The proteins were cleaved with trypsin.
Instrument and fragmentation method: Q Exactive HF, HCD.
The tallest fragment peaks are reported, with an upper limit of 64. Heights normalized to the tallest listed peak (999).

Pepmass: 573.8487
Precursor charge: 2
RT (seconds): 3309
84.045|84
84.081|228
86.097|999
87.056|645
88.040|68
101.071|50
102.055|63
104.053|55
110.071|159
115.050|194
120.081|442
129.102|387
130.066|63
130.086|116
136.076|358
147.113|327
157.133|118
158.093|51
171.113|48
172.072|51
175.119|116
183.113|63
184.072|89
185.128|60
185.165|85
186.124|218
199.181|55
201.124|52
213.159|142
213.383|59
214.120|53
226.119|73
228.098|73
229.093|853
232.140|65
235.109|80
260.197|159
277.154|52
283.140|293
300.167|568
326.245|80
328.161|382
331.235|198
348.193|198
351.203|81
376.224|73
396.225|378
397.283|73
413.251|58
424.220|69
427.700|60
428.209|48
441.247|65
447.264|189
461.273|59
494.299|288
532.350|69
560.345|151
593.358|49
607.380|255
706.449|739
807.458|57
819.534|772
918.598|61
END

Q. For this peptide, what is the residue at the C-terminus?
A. K, that is, lysine.

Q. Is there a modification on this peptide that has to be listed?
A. No modification to report.

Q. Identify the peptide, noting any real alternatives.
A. GGNVIVLYALK
Posterior probability: 0.99

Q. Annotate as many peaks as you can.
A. 86.097: L/I immonium; 229.093: b3; 819.534: y7; 706.449: y6; 87.056: a2; 300.167: a4; 129.102: y1-H2O; 328.161: b4; 136.076: Y immonium; 147.113: y1; 494.299: y4; 607.380: y5; 84.081: K-NH3 immonium; 186.124: NV-CO internal; 348.193: LYA internal; 331.235: y3; 115.050: b2; 447.264: VLYA internal; 260.197: y2; 213.159: VI internal; 157.133: AL-CO internal; 130.086: y1-NH3; 185.165: VI-CO internal; 235.109: YA internal; 326.245: IVL internal; 376.224: VLY internal; 424.220: b5-NH3; 441.247: b5; 918.598: y8; 185.128: AL internal; 461.273: LYAL internal; 413.251: a5; 214.120: NV internal; 277.154: LY internal; 172.072: GN internal